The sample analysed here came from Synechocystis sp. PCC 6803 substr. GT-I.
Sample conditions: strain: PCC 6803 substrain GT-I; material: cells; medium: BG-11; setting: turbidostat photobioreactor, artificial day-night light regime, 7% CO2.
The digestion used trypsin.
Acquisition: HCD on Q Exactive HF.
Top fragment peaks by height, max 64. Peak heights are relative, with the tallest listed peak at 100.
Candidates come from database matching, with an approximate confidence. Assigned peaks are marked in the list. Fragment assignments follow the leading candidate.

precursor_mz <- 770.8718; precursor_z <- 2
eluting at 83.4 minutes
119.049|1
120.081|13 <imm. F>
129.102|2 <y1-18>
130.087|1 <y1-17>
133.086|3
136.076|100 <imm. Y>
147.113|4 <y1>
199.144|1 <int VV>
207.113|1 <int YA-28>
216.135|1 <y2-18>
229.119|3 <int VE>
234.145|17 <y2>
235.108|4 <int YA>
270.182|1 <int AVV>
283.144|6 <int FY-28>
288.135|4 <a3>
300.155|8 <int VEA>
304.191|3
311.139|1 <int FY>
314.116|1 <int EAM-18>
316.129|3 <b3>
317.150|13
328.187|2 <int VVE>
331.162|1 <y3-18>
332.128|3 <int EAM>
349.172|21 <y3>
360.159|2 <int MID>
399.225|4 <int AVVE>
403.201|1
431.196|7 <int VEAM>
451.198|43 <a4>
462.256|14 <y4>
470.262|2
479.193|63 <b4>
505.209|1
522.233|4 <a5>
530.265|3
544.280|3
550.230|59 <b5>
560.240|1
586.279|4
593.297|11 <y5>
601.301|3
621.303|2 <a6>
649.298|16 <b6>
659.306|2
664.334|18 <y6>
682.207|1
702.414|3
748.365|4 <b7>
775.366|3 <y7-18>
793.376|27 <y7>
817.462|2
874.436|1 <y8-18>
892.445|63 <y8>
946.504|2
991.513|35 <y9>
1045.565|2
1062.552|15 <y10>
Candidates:
1. [Gln->pyro-Glu]-QGFYAVVEAMIDSK, probability 0.99
Modified residues: cyclisation to pyroglutamate on the N-terminus
Molecular formula: C70H105N15O22S
Protein: Phycobiliprotein ApcE (apcE, Q55544)
Residues: 630-643
Protein's organism: Synechocystis sp.